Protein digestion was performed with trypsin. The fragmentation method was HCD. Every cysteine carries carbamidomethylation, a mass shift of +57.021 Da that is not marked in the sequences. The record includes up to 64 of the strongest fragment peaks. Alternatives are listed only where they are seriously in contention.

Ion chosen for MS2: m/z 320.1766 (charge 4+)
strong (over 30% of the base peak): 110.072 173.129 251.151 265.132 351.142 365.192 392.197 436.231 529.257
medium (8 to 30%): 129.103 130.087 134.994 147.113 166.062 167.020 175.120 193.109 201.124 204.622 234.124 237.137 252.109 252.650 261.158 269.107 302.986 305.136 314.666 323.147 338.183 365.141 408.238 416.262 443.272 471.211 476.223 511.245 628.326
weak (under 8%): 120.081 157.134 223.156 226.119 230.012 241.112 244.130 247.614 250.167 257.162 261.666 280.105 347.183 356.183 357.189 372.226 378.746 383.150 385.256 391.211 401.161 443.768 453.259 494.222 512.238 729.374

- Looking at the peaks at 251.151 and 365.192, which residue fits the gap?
  Observed 114.041, residue mass 114.043, matched to asparagine (N).

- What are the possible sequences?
  IHNAITVHMNK
Reliability: confident, 99%

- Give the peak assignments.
  immonium H (110.072), y1-H2O+ (129.103), y1-NH3+ (130.087), y1+ (147.113), int. TV-CO (173.129), int. TV (201.124), a2+ (223.156), int. VH (237.137), int. HM-CO (241.112), y2-NH3+ (244.130), b2+ (251.151), int. HN (252.109), y2+ (261.158), y4++ (265.132), int. HM (269.107), y5++ (314.666), int. HNA (323.147), int. TVH (338.183), b3-H2O+ (347.183), y6-H2O++ (356.183), b3+ (365.192), int. HMN (383.150), y3+ (392.197), a4+ (408.238), b4+ (436.231), y4-H2O+ (511.245), y4+ (529.257), y5+ (628.326), y6+ (729.374)

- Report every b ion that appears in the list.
  b2, b3 and b4.

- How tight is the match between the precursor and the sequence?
  Compared with the calculated m/z (320.1750), the error amounts to +4.9 ppm.